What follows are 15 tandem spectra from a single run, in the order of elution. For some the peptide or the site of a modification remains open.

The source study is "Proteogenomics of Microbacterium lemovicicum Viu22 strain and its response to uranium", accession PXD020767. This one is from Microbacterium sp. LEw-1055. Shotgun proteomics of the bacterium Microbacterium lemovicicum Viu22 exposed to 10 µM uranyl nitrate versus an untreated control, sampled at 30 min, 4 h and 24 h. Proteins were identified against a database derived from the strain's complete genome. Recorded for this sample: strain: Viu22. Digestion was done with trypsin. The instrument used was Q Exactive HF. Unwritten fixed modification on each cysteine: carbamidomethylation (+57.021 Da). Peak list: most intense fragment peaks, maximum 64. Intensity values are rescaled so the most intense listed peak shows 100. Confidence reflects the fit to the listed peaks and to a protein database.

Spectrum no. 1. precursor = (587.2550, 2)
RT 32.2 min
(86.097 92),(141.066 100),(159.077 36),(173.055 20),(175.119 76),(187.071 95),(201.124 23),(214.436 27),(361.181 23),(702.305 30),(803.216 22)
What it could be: {"ADGDLDPEGER": "probable, 90%"}
Error: +0.8 ppm; Measured neutral mass: 1172.495 Da; Order not fixed by the main ion series: A1-D2, G3-L5, D6-E8, G9-E10
Matched peaks:
86.10 → imm L/I
159.08 → a2+
173.06 → int DG
175.12 → y1+
187.07 → b2+
361.18 → y3+
702.31 → y6+

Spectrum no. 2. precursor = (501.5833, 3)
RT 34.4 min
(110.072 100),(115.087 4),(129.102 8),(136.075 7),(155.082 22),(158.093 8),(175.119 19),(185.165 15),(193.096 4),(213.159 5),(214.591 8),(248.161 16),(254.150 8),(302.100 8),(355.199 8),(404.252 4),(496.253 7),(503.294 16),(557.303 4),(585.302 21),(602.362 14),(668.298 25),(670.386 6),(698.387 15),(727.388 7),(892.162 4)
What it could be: {"DREIALHGYESGR": "probable, 90%"}
Error: +0.5 ppm; Measured neutral mass: 1501.728 Da; Order not fixed by the main ion series: D1-A5, G8-G12
Matched peaks:
110.07 → imm H
136.08 → imm Y
158.09 → y1-NH3+
175.12 → y1+
496.25 → b4-H2O+
557.30 → a5+
585.30 → b5+
668.30 → y6+
670.39 → a6+
698.39 → b6+

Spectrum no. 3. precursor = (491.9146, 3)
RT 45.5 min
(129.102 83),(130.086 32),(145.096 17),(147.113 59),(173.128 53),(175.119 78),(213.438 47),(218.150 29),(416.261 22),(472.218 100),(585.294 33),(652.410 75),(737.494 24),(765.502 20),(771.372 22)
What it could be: {"RDAEIADATDQLR": "probable, 90%"}
Error: +0.0 ppm; Measured neutral mass: 1472.722 Da; Order not fixed by the main ion series: R1-E4, A6-D7, A8-D10, Q11-L12
Matched peaks:
175.12 → y1+
416.26 → y3+
472.22 → b4+
585.29 → b5+
771.37 → b7+

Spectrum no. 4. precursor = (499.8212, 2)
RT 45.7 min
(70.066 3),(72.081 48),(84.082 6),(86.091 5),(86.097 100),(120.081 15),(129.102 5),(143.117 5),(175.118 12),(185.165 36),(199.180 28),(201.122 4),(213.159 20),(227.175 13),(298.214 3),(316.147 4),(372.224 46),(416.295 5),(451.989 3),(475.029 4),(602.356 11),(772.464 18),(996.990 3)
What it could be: {"ILAVADKLR": "confident, 99%"}
Error: -0.6 ppm; Measured neutral mass: 997.628 Da; Order not fixed by the main ion series: A5-D6, K7-L8
Matched peaks:
72.08 → imm V
84.08 → imm K-NH3
86.10 → imm L/I
175.12 → y1+
199.18 → a2+
227.18 → b2+
298.21 → b3+
416.30 → y3+
602.36 → y5+
772.46 → y7+

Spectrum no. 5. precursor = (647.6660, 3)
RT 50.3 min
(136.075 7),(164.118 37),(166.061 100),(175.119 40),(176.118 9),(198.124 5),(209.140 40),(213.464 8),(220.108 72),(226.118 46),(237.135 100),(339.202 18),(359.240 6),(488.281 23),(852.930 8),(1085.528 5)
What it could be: {"VHPQLTYVEDRDEALR": "probable, 90%"}
Error: +0.5 ppm; Measured neutral mass: 1939.976 Da; Order not fixed by the main ion series: V1-H2, P3-D12, A14-L15
Matched peaks:
136.08 → imm Y
175.12 → y1+
198.12 → int PQ-CO
209.14 → a2+
226.12 → int PQ
237.14 → b2+
339.20 → int PQL
359.24 → y3+
488.28 → y4+
852.93 → y14++
1085.53 → y9-NH3+

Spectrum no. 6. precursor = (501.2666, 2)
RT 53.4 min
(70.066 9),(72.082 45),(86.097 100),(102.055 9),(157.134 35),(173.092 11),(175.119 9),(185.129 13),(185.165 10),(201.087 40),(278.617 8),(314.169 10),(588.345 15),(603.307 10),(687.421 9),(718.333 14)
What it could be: {"ALVDGLEER": "confident, 99%"}
Error: -0.3 ppm; Measured neutral mass: 1000.519 Da; Order not fixed by the main ion series: A1-L2, G5-E8
Matched peaks:
72.08 → imm V
86.10 → imm L/I
102.06 → imm E
157.13 → a2+
175.12 → y1+
185.13 → b2+
603.31 → y5+
718.33 → y6+

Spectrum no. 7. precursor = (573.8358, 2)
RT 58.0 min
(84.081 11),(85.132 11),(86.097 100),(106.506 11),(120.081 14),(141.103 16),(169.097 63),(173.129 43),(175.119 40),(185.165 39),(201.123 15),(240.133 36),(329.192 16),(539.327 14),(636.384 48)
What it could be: {"SIAPAAPPIPGR": "probable, 90%"}
Error: +1.2 ppm; Measured neutral mass: 1145.657 Da; Order not fixed by the main ion series: S1-I2, A3-A6, P8-I9, P10-G11
Matched peaks:
86.10 → imm L/I
141.10 → int AP-CO
169.10 → int AP
173.13 → a2+
175.12 → y1+
201.12 → b2+
240.13 → int APA
329.19 → y3+
539.33 → y5+
636.38 → y6+

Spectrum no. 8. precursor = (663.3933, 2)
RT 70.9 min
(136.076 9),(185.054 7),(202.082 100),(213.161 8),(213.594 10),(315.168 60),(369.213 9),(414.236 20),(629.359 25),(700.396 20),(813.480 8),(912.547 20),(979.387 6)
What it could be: {"SNLVVLAGPTAVGK": "probable, 90%"}
Error: +0.4 ppm; Measured neutral mass: 1324.772 Da; Order not fixed by the main ion series: S1-N2, G8-K14
Matched peaks:
185.05 → b2-NH3+
202.08 → b2+
213.16 → int LV
315.17 → b3+
369.21 → int PTAV
414.24 → b4+
629.36 → y7+
700.40 → y8+
813.48 → y9+
912.55 → y10+

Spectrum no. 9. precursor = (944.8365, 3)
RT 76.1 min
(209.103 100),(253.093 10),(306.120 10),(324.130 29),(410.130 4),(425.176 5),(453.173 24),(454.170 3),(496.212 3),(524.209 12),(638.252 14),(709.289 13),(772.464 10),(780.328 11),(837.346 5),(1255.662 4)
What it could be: {"AHDEANAAGIGDLVLINETRPLSATKR": "probable, 90%"}
Error: -0.5 ppm; Measured neutral mass: 2831.488 Da; Order not fixed by the main ion series: A1-H2, I10-R20, P21-R27
Matched peaks:
209.10 → b2+
253.09 → int HD
306.12 → b3-H2O+
324.13 → b3+
425.18 → a4+
453.17 → b4+
496.21 → a5+
524.21 → b5+
638.25 → b6+
709.29 → b7+
772.46 → y7+
780.33 → b8+
837.35 → b9+
1255.66 → y11-NH3+

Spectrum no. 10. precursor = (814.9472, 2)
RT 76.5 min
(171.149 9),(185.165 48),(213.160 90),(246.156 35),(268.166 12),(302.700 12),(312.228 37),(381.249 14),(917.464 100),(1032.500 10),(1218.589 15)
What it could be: {"VLVVSVDPGISTTDAR": "probable, 90%"}
Error: +1.1 ppm; Measured neutral mass: 1627.880 Da; Order not fixed by the main ion series: V1-L2, S5-V6, P8-D14, A15-R16
Matched peaks:
185.17 → a2+
213.16 → b2+
246.16 → y2+
268.17 → int PGI
312.23 → b3+
917.46 → y9+
1032.50 → y10+
1218.59 → y12+

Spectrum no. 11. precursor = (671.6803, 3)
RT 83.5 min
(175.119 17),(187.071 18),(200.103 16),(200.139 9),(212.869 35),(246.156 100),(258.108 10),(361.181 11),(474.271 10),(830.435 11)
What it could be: {"QVLEGIAAGEGSAQEVIDAR": "probable, 90%"}
Error: +0.8 ppm; Measured neutral mass: 2012.019 Da; Order not fixed by the main ion series: Q1-A13, Q14-V16
Matched peaks:
175.12 → y1+
187.07 → int EG
200.10 → int AQ
200.14 → a2+
246.16 → y2+
258.11 → int QE
361.18 → y3+
474.27 → y4+
830.44 → y7+

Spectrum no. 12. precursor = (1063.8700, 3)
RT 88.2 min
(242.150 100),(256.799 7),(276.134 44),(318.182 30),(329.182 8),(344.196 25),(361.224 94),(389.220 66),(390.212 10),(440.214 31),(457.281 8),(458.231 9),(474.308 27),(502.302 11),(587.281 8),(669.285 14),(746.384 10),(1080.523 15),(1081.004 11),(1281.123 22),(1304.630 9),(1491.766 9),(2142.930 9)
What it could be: {"LAGFLQSELAPAAGQEDAVGRENYALQSQR": "possible, 60%", "something else": "possible, 40%"}
Measured neutral mass: 3188.588 Da
Matched peaks:
242.15 → b3+
276.13 → int AGF
318.18 → int GFL
329.18 → int LQS
361.22 → a4+
389.22 → b4+
390.21 → y3+
474.31 → a5+
502.30 → b5+
746.38 → y13++
1080.52 → y20++
1304.63 → y11-NH3+
1491.77 → y13+

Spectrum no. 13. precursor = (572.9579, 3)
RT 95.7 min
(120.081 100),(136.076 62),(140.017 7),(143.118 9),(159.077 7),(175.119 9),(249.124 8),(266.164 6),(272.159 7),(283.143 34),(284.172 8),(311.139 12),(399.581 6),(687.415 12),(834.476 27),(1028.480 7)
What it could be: {"TGIAVTFVDWDDLHK": "possible, 60%", "something else": "possible, 40%"}
Measured neutral mass: 1715.852 Da
Matched peaks:
120.08 → imm F
159.08 → b2+
272.16 → b3+
284.17 → y2+

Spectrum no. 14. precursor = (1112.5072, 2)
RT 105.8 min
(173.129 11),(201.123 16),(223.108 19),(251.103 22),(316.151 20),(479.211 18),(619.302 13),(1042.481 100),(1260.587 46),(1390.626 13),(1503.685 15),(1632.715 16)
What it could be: {"YSIDIENEFAPYYVESER": "probable, 90%"}
Error: -0.4 ppm; Measured neutral mass: 2223.000 Da; Order not fixed by the main ion series: Y1-S2, I3-D4, E6-E8, F9-A10, P11-Y13, V14-R18
Matched peaks:
173.13 → int SI-CO
201.12 → int SI
223.11 → a2+
251.10 → b2+
316.15 → int SID
479.21 → b4+
619.30 → y5+
1042.48 → y8+
1260.59 → y10+
1632.72 → y13+

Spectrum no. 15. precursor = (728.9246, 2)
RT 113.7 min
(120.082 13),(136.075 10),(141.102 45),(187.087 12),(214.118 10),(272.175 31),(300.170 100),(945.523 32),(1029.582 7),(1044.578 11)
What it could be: {"LWIVPSELTSALK": "probable, 90%"}
Error: +0.6 ppm; Measured neutral mass: 1455.835 Da; Order not fixed by the main ion series: L1-W2, P5-K13
Matched peaks:
272.18 → a2+
300.17 → b2+
945.52 → y9+
1044.58 → y10+